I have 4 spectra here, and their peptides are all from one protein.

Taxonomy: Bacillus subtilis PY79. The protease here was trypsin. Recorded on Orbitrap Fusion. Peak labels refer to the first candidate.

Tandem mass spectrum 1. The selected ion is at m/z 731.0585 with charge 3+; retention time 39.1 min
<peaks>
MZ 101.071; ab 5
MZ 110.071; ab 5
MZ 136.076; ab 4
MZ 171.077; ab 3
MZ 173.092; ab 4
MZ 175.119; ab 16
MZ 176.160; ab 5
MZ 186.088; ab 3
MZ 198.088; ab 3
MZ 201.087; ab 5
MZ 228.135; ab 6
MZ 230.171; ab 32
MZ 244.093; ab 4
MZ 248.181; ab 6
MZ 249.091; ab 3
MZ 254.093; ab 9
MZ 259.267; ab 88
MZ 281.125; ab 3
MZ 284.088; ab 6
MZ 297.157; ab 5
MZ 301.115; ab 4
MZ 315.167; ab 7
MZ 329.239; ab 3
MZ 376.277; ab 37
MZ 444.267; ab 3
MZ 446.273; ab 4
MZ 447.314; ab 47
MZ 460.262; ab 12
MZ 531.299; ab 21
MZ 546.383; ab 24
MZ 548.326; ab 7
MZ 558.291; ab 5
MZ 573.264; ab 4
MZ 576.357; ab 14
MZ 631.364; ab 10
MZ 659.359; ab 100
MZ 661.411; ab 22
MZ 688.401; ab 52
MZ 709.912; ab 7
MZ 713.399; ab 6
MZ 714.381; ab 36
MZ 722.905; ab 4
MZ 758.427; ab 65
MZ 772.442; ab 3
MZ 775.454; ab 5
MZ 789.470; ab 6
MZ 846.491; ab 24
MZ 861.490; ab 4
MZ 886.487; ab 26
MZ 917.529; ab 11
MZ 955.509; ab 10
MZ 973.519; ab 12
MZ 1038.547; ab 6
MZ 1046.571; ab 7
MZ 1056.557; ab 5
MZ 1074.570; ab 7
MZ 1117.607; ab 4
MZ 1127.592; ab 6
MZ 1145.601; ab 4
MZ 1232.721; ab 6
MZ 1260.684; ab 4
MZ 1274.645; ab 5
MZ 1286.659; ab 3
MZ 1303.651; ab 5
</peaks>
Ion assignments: [(659.359, "b4"), (758.427, "b5"), (447.314, "y2"), (376.277, "y1"), (230.171, "intact tag"), (886.487, "b6"), (846.491, "y6"), (546.383, "y3"), (661.411, "y4"), (531.299, "b3"), (973.519, "b7"), (460.262, "b2"), (917.529, "y7"), (955.509, "b7-H2O"), (631.364, "a4"), (315.167, "VQS internal"), (1046.571, "y8"), (1074.570, "b8"), (789.470, "y5"), (228.135, "QV internal"), (1127.592, "b9-H2O"), (297.157, "VQS-H2O internal"), (1056.557, "b8-H2O"), (101.071, "Imm-Q"), (1274.645, "b10"), (201.087, "EA internal"), (1145.601, "b9"), (301.115, "GQD internal"), (173.092, "TA internal"), (1117.607, "y9"), (244.093, "QD internal"), (772.442, "y5-NH3"), (186.088, "GQ internal")]
Peptide candidates:
- [TMT6plex]-TEAQVQSTAEAGQDVAK[TMT6plex] (very strong)

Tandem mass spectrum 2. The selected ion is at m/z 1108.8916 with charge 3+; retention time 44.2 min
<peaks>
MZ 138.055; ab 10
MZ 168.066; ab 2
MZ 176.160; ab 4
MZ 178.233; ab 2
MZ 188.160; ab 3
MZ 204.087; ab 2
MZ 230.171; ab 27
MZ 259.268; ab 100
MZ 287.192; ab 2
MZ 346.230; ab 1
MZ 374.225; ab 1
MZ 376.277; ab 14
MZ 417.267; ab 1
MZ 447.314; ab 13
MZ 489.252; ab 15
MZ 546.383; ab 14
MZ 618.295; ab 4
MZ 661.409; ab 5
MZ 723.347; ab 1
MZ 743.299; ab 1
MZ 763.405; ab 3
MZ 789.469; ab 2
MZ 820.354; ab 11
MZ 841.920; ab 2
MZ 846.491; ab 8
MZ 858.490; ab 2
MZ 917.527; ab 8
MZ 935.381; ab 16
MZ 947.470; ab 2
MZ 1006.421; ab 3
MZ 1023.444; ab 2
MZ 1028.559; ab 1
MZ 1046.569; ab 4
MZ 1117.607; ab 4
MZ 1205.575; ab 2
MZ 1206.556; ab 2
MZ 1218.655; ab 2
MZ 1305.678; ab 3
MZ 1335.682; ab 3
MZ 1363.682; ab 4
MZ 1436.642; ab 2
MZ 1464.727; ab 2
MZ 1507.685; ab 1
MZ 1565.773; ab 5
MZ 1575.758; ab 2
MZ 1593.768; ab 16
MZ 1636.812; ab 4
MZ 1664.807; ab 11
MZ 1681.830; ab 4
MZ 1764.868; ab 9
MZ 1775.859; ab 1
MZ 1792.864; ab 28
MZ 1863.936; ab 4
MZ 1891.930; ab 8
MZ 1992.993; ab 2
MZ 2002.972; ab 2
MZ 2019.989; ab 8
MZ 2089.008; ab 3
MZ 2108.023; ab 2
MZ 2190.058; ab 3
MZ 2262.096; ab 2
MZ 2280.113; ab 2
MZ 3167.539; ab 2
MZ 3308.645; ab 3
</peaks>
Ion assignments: [(1792.864, "b13"), (230.171, "intact tag"), (935.381, "b7"), (1593.768, "b11"), (489.252, "b3"), (546.383, "y3"), (376.277, "y1"), (447.314, "y2"), (820.354, "b6"), (1664.807, "b12"), (1764.868, "a13"), (1891.930, "b14"), (2019.989, "b15"), (846.491, "y6"), (917.527, "y7"), (661.409, "y4"), (1565.773, "a11"), (1117.607, "y9"), (1363.682, "b9"), (1863.936, "a14"), (1046.569, "y8"), (1636.812, "a12"), (618.295, "b4"), (2190.058, "b17-H2O"), (1335.682, "a9"), (2089.008, "b16-H2O"), (1305.678, "y11"), (1006.421, "b8"), (1218.655, "y10"), (287.192, "b1"), (1464.727, "b10"), (2002.972, "b15-NH3"), (2262.096, "b18-NH3"), (789.469, "y5"), (1575.758, "b11-H2O"), (374.225, "b2"), (346.230, "a2"), (1028.559, "y8-H2O")]
Peptide candidates:
- [TMT6plex]-GSDESDDAK[TMT6plex]TEAQVQSTAEAGQDVAK[TMT6plex] (very strong)

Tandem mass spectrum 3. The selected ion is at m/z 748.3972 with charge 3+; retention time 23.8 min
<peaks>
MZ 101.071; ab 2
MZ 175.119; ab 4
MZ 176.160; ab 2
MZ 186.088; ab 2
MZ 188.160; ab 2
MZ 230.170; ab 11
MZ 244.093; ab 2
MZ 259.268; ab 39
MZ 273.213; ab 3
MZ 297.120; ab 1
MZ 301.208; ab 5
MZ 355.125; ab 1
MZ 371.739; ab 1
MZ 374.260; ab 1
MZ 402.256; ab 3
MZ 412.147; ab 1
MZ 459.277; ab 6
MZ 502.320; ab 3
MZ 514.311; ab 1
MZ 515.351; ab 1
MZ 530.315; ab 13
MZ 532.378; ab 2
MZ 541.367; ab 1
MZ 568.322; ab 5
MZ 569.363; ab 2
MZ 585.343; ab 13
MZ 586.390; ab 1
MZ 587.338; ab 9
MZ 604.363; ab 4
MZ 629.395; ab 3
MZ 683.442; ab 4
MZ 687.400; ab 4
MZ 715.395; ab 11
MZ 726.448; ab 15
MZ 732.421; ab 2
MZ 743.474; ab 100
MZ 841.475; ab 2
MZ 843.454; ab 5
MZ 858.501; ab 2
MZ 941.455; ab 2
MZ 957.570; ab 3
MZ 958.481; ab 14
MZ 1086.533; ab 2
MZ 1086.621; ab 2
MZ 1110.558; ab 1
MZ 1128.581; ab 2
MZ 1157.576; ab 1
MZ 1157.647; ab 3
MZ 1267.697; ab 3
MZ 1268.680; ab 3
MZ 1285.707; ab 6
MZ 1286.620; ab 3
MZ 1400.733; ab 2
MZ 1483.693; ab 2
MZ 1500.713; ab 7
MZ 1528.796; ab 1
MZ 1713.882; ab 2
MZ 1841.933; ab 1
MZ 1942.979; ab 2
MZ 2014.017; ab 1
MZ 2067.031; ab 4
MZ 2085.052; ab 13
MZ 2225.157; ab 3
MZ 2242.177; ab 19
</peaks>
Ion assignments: [(743.474, "y4"), (726.448, "y4-NH3"), (958.481, "b8"), (530.315, "b4"), (230.170, "intact tag"), (715.395, "b6"), (587.338, "b5"), (1500.713, "b13"), (1285.707, "y9"), (459.277, "b3"), (301.208, "b1"), (843.454, "b7"), (175.119, "y1"), (687.400, "a6"), (629.395, "y3-NH3"), (957.570, "y6"), (402.256, "b2"), (273.213, "a1"), (502.320, "a4"), (1157.647, "y8"), (1268.680, "y9-NH3"), (1267.697, "y9-H2O"), (1286.620, "b11"), (1400.733, "y10"), (569.363, "PNK[TMT6plex] internal"), (858.501, "y5"), (841.475, "y5-NH3"), (1086.533, "b9"), (244.093, "QD internal"), (941.455, "b8-NH3"), (1086.621, "y7"), (1942.979, "y16"), (186.088, "GQ internal"), (101.071, "Imm-Q"), (1483.693, "b13-NH3"), (532.378, "y2"), (1713.882, "y13"), (374.260, "a2"), (1528.796, "y11"), (1841.933, "y15"), (515.351, "y2-NH3"), (1157.576, "b10")]
Peptide candidates:
- [TMT6plex]-ATGAGQQDQAEVDPNK[TMT6plex]R (very strong)

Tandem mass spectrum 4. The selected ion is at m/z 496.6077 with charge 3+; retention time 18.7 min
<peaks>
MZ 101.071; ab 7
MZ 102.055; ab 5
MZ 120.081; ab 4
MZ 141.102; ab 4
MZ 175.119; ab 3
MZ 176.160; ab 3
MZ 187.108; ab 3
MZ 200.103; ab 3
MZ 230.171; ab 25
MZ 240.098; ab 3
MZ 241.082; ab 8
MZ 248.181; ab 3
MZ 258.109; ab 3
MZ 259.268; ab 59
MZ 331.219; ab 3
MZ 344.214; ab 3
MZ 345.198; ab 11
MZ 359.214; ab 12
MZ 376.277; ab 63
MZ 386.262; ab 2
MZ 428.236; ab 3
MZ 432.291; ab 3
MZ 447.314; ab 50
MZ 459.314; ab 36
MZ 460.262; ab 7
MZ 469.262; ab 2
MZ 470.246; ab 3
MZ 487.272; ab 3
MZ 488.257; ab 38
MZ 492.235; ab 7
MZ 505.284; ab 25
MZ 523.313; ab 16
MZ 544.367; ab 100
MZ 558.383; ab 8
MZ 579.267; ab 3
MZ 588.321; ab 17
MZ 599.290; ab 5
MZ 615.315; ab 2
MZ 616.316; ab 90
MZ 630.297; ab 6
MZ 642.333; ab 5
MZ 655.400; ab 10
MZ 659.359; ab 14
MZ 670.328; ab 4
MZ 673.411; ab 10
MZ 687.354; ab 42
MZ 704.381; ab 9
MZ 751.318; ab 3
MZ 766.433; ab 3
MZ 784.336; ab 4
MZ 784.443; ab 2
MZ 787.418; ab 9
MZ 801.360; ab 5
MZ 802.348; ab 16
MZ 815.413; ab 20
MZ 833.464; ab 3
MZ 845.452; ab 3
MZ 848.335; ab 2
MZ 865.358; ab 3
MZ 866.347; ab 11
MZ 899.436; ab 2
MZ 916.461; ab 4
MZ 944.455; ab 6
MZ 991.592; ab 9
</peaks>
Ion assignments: [(544.367, "y3"), (616.316, "b3"), (376.277, "y1"), (447.314, "y2"), (687.354, "b4"), (488.257, "b2"), (230.171, "intact tag"), (815.413, "b5"), (588.321, "a3"), (659.359, "a4"), (359.214, "b1"), (673.411, "y4"), (655.400, "y4-H2O"), (787.418, "a5"), (460.262, "a2"), (101.071, "Imm-Q"), (944.455, "b6"), (599.290, "b3-NH3"), (102.055, "Imm-E"), (916.461, "a6"), (670.328, "b4-NH3"), (258.109, "EQ internal"), (200.103, "QA internal"), (240.098, "EQ-H2O internal"), (331.219, "a1"), (470.246, "b2-H2O"), (784.443, "y5-NH3")]
Peptide candidates:
- [TMT6plex]-EEQAQEPAK[TMT6plex] (very strong)

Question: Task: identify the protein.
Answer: Dihydrolipoyllysine-residue acetyltransferase component of pyruvate dehydrogenase complex (pdhC, P21883).

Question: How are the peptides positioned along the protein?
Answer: GSDESDDAKTEAQVQSTAEAGQDVAK (88-113), TEAQVQSTAEAGQDVAK (97-113), EEQAQEPAK (114-122), ATGAGQQDQAEVDPNKR (123-139).

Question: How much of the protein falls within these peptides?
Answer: 52 of 442 residues; coverage 12%.